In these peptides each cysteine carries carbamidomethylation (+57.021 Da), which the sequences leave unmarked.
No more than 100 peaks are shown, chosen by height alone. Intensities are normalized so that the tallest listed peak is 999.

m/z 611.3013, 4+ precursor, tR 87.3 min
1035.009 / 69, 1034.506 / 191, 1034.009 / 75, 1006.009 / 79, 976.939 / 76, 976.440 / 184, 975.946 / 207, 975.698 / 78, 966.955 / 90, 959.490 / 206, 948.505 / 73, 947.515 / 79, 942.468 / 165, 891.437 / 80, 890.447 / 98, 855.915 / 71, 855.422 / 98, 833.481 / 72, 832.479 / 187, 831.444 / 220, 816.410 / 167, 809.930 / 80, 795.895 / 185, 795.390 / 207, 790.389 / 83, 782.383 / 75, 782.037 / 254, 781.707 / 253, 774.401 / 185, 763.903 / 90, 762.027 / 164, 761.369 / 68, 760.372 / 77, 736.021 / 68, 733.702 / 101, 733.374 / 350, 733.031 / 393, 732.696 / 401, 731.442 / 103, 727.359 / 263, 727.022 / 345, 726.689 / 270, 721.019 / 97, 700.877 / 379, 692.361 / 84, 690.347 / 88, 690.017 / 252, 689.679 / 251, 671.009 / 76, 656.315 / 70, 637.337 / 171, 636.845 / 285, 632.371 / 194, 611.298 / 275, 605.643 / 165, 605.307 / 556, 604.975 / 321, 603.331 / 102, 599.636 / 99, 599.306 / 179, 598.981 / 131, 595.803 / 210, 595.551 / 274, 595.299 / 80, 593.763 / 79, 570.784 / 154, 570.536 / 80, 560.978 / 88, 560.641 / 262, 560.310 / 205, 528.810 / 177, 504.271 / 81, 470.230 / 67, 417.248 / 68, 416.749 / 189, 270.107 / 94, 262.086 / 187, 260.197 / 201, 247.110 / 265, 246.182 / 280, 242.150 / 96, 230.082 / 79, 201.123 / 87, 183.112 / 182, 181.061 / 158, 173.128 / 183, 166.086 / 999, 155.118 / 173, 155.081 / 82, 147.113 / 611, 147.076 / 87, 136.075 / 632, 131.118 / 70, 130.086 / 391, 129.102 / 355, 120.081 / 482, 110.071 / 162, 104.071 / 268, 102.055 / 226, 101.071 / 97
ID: VM[+15.9949]EGTDDGRLLEYDTVTREVK - 99%
Modified residues: oxidation on M2
Chemical formula: C102H168N28O39S
Precursor mass error: +0.7 ppm
Taxon: Homo sapiens
Fragment matches: y1 = 147.113, y2 = 246.182, y5 = 632.371, y6 = 731.442, y7 = 832.479, y7^2 = 416.749, y8 = 947.515, y14^3 = 560.310, y18^2 = 1034.009, y18^3 = 689.679, y19^3 = 732.696, y20^3 = 781.707, b2 = 247.110, b18^2 = 1034.506, y1-H2O = 129.102, y1-NH3 = 130.086, y14-NH3^2 = 831.444, b2-CH4SO = 183.112, b11-NH3^2 = 593.763, parent-CH4SO^4 = 595.299, parent^4 = 611.298, imm(E) = 102.055, imm(Y) = 136.075, y7^2 isotope = 417.248, y14^3 isotope = 560.641, y14^3 2nd isotope = 560.978, y18^3 isotope = 690.017, y18^3 2nd isotope = 690.347, y19^3 isotope = 733.031, y20^3 isotope = 782.037, y7 isotope = 833.481, b18^2 isotope = 1035.009

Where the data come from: Organism of origin: Homo sapiens. Conditions of this sample: method: Q Exactive, LC-MS/MS. How were the ions fragmented? By HCD.